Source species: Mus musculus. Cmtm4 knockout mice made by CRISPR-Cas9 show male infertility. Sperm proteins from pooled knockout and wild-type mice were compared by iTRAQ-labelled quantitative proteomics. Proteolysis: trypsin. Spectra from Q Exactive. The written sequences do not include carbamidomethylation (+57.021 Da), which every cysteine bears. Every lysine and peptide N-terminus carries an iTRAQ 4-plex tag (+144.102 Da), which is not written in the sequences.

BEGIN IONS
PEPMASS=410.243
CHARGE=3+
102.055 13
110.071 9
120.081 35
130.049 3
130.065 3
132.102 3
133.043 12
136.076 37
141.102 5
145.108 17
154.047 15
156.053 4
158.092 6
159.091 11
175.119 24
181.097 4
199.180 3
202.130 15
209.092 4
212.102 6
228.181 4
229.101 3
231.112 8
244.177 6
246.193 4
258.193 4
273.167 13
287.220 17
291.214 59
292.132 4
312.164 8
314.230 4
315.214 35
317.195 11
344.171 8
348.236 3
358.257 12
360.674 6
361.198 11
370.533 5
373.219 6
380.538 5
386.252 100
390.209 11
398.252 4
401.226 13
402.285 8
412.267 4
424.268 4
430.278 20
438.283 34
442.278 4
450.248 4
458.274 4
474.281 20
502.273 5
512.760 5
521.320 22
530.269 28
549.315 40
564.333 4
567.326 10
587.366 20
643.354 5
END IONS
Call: GIAYIEFK - very strong
Mods: only the fixed ones
Calculated monoisotopic mass: 1227.7107 Da
Residues the ladder does not order: none
Assigned peaks: y1 291.214 | y2 438.283 | y3 567.326 | b1 202.130 | b2 315.214 | b3 386.252 | b4 549.315 | a2 287.220 | a3 358.257 | a4 521.320 | Imm-E 102.055 | Imm-F 120.081 | Imm-Y 136.076 | tag ion 145.108